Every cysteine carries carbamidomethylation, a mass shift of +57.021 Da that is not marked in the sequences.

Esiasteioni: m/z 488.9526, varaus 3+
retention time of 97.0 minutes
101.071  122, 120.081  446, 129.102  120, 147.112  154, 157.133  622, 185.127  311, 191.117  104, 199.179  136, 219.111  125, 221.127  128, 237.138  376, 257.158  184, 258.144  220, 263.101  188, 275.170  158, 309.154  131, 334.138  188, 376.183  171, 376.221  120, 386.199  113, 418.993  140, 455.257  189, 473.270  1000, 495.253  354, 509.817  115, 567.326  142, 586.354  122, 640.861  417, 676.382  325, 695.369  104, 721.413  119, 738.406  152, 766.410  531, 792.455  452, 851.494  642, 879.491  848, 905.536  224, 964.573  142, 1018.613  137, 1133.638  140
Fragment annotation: no ion series assigned
Top candidate: none found
Neutral mass: 1463.836 Da

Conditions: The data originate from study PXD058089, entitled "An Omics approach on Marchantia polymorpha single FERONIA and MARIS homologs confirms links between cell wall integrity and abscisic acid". Biological source: Marchantia polymorpha. Sample details: run type: fraction series; material: thallus with rhizoids; pooled conditions: Tak-1, Tak-2, Mpfer-1, Mpmri-1; extract: strong cation exchange fractionation; fraction: SCX fraction 8. Protein cleavage by trypsin. Spectra were acquired by HCD fragmentation; the instrument was Q Exactive Plus.